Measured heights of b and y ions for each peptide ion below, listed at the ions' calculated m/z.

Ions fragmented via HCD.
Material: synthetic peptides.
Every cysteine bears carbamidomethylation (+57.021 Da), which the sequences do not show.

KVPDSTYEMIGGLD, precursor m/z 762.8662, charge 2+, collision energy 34
134.045=237 (y1)
228.171=342 (b2)
247.129=868 (y2)
304.150=158 (y3)
361.172=368 (y4)
440.250=79 (b4)
460.722=131 (b8(2+))
474.256=131 (y5)
526.242=105 (b9(2+))
527.282=53 (b5)
605.296=53 (y6)
611.295=79 (b11(2+))
628.330=105 (b6)
639.805=53 (b12(2+))
734.339=26 (y7)
791.393=105 (b7)
920.436=631 (b8)
1051.476=999 (b9)
1164.561=210 (b10)
1221.582=79 (b11)
1278.604=447 (b12)
1297.562=26 (y12)

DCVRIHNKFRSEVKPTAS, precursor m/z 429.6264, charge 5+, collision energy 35
106.050=999 (y1)
177.087=80 (y2)
266.121=40 (b4(2+))
276.065=100 (b2)
375.187=40 (y4)
391.192=80 (b6(2+))
417.235=40 (y11(3+))
448.214=60 (b7(2+))
455.249=40 (y12(3+))
487.767=40 (y9(2+))
500.935=20 (y13(3+))
512.261=30 (b8(2+))
514.925=110 (b12(3+))
531.234=60 (b4)
547.947=80 (b13(3+))
561.301=50 (y10(2+))
590.646=130 (b14(3+))
625.349=30 (y11(2+))
644.318=50 (b5)
771.883=130 (b12(2+))
781.377=40 (b6)
821.418=130 (b13(2+))
885.465=70 (b14(2+))

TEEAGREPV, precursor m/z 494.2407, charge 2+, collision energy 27
215.139=120 (y2)
231.098=589 (b2)
360.140=140 (b3)
379.196=20 (y7(2+))
431.177=40 (b4)
435.701=20 (b8(2+))
443.717=20 (y8(2+))
500.283=20 (y4)
557.304=250 (y5)
628.341=390 (y6)
644.300=20 (b6)
757.384=999 (y7)
773.342=100 (b7)
886.427=40 (y8)

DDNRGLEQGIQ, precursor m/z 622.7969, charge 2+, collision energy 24
147.076=999 (y1)
260.160=110 (y2)
317.182=110 (y3)
445.241=140 (y4)
464.710=20 (b8(2+))
493.220=310 (b9(2+))
501.205=30 (b4)
549.762=190 (b10(2+))
558.227=10 (b5)
574.283=60 (y5)
671.311=150 (b6)
800.353=230 (b7)
928.412=270 (b8)
985.433=400 (b9)
1098.517=909 (b10)

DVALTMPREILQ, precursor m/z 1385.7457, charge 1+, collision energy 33
147.076=70 (y1)
215.103=50 (b2)
260.160=50 (y2)
286.140=180 (b3)
399.224=150 (b4)
500.271=190 (b5)
502.287=30 (y4)
631.312=70 (b6)
755.441=440 (y6)
884.466=180 (b8)
886.482=130 (y7)
987.529=80 (y8)
1013.508=130 (b9)
1100.613=40 (y9)
1126.593=70 (b10)
1171.650=50 (y10)
1239.677=370 (b11)
1270.719=999 (y11)

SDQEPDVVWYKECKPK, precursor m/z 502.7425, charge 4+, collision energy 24
147.113=30 (y1)
203.066=60 (b2)
244.166=30 (y2)
331.125=30 (b3)
380.195=60 (y8(3+))
395.218=30 (y6(2+))
413.218=89 (y9(3+))
446.241=30 (y10(3+))
460.167=164 (b4)
476.750=149 (y7(2+))
516.934=119 (y12(3+))
569.789=999 (y8(2+))
602.635=30 (y14(3+))
619.324=462 (y9(2+))
661.334=45 (y5)
668.858=119 (y10(2+))
672.247=134 (b6)
726.371=45 (y11(2+))
771.316=194 (b7)
774.898=60 (y12(2+))
789.429=30 (y6)
870.384=15 (b8)
952.492=15 (y7)

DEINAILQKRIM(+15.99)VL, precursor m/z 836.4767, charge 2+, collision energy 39
132.102=40 (y1)
231.170=30 (y2)
245.077=999 (b2)
358.161=230 (b3)
378.206=10 (y3)
472.204=130 (b4)
508.818=20 (y8(2+))
543.241=330 (b5)
647.391=70 (y5)
656.325=20 (b6)
769.409=20 (b7)
775.486=80 (y6)
903.544=120 (y7)
1016.628=190 (y8)
1129.713=80 (y9)
1200.750=50 (y10)
1314.793=50 (y11)

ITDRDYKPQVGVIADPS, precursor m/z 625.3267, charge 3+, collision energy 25
203.103=609 (y2)
318.130=50 (y3)
601.294=20 (b5)
608.820=30 (b10(2+))
637.330=10 (b11(2+))
686.865=100 (b12(2+))
743.407=90 (b13(2+))
764.357=20 (b6)
778.925=80 (b14(2+))
836.439=999 (b15(2+))
892.452=40 (b7)

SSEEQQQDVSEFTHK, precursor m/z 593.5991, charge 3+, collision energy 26
147.113=60 (y1)
175.071=579 (b2)
284.172=100 (y2)
304.114=120 (b3)
331.169=10 (y5(2+))
374.685=160 (y6(2+))
385.219=100 (y3)
424.219=110 (y7(2+))
433.157=170 (b4)
481.733=110 (y8(2+))
532.288=180 (y4)
545.762=190 (y9(2+))
561.215=100 (b5)
609.791=280 (y10(2+))
661.330=150 (y5)
673.820=380 (y11(2+))
689.274=80 (b6)
738.342=699 (y12(2+))
748.362=839 (y6)
802.863=999 (y13(2+))
816.842=20 (b14(2+))
817.332=40 (b7)
846.379=220 (y14(2+))
847.431=240 (y7)
932.359=160 (b8)
962.458=300 (y8)
1031.428=10 (b9)
1090.516=100 (y9)
1218.575=50 (y10)

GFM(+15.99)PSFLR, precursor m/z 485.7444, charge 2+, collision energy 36
175.119=180 (y1)
205.097=240 (b2)
288.203=50 (y2)
310.182=40 (y5(2+))
352.133=30 (b3)
383.699=20 (y6(2+))
435.271=50 (y3)
522.303=100 (y4)
619.356=999 (y5)
766.392=60 (y6)

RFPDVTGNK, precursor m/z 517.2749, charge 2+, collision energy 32
147.113=380 (y1)
258.632=10 (b4(2+))
261.156=210 (y2)
304.177=140 (b2)
318.177=250 (y3)
358.690=30 (b6(2+))
365.690=10 (y7(2+))
419.225=160 (y4)
516.257=999 (b4)
518.293=190 (y5)
615.325=400 (b5)
633.320=20 (y6)
716.373=310 (b6)
730.373=110 (y7)
773.394=450 (b7)
877.441=50 (y8)
887.437=380 (b8)

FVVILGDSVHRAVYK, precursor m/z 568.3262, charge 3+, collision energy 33
147.113=90 (y1)
247.144=589 (b2)
310.176=240 (y2)
346.213=180 (b3)
409.245=20 (y3)
459.297=30 (b4)
480.282=190 (y4)
537.788=50 (y9(2+))
566.299=440 (y10(2+))
622.841=839 (y11(2+))
636.383=70 (y5)
679.383=579 (y12(2+))
728.917=999 (y13(2+))
773.442=120 (y6)
778.451=80 (y14(2+))
831.461=10 (b8)
872.510=30 (y7)
959.542=90 (y8)
1074.569=40 (y9)
1131.591=180 (y10)
1244.675=150 (y11)